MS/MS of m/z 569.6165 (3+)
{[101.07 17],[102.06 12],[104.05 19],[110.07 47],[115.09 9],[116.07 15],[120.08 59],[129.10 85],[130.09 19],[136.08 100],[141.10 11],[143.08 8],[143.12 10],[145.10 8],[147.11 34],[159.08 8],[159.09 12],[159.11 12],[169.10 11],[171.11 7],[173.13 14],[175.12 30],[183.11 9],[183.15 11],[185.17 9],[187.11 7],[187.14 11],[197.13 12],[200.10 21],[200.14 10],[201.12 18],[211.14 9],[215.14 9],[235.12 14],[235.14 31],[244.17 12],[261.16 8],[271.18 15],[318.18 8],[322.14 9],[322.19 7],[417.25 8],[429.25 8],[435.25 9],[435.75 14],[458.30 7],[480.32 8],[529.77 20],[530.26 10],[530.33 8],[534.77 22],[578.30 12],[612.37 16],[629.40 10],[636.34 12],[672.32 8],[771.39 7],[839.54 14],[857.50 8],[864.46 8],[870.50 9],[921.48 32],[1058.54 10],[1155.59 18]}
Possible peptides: {"VYGTMPHGGYGLGLER": 0.90}
Molecular formula: C76H115N21O22S
Calculated mass: 1705.8246 Da
Precursor error: +1.8 ppm
Bonds covered: 6 of 15
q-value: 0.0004
Protein match: Asparagine--tRNA ligase, cytoplasmic (AsnRS, Q9V434)
Order not fixed by the main ion series: V1-M5, G9-G13, L14-E15
Identified fragments: 102.06 imm. E, 104.05 imm. M, 110.07 imm. H, 136.08 imm. Y, 175.12 y1, 235.14 a2, 322.14 internal-YGT, 417.25 y3, 529.77 y10 2+, 578.30 y11 2+, 864.46 y8, 921.48 y9, 1058.54 y10, 1155.59 y11

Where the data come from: The analysed material came from Drosophila melanogaster. Sample details: strain: w1118; material: ovary; genotype: wild type (control); time: 3-5 days old; treatment: Nxf3 immunoprecipitation; extract: anti-Nxf3 immunoprecipitate, on-bead trypsin digest. The enzyme used for digestion was trypsin. Spectra were recorded on Q Exactive HF using HCD fragmentation.